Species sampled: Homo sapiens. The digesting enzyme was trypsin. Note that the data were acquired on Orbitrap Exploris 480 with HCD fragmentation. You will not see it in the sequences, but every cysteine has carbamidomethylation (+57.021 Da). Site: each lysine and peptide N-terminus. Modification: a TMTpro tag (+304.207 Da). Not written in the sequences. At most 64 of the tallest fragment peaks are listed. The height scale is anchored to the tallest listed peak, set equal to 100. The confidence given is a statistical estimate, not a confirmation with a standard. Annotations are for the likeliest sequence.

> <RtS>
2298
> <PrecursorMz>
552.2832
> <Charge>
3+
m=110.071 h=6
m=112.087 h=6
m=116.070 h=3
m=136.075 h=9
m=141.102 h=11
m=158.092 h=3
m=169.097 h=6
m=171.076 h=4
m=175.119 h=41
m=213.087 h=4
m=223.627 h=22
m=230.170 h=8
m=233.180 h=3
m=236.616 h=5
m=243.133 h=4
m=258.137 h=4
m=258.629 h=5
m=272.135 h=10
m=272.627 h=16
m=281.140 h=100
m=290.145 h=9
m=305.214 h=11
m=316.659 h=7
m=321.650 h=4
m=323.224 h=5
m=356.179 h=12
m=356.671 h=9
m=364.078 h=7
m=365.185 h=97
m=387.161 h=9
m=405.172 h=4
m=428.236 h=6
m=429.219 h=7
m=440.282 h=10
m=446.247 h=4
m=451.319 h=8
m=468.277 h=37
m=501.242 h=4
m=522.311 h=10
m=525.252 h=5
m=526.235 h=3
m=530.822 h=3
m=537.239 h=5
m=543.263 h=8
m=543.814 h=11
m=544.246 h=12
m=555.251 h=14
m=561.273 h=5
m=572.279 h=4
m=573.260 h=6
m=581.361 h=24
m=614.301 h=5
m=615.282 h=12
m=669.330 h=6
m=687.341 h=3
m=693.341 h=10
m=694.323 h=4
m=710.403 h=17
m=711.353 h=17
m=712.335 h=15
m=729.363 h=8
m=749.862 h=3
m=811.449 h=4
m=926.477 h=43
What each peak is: 112.087 (imm R-NH3) | 136.075 (imm Y) | 141.102 (internal PA-CO) | 158.092 (y1-NH3) | 169.097 (internal PA) | 175.119 (y1) | 213.087 (internal DP) | 223.627 (y3^2) | 243.133 (internal IE) | 272.135 (y2-H2O) | 272.627 (y4-NH3^2) | 281.140 (y4^2) | 290.145 (y2) | 305.214 (intact tag) | 316.659 (y5^2) | 356.179 (y6-H2O^2) | 356.671 (y6-NH3^2) | 365.185 (y6^2) | 387.161 (internal N[Deamidated]RD) | 428.236 (y3-H2O) | 429.219 (y3-NH3) | 440.282 (a1) | 446.247 (y3) | 468.277 (b1) | 543.263 (y4-H2O) | 544.246 (y4-NH3) | 555.251 (internal PAN[Deamidated]RD) | 561.273 (y4) | 581.361 (b2) | 614.301 (y5-H2O) | 615.282 (y5-NH3) | 710.403 (b3) | 711.353 (y6-H2O) | 712.335 (y6-NH3) | 729.363 (y6) | 811.449 (b4) | 926.477 (b5)
Peptide matches:
1. YIETDPAN[Deamidated]RDR [0.99]
Calculated mass: 1653.8283 Da
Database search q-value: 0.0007
Precursor neutral mass: 1653.828 Da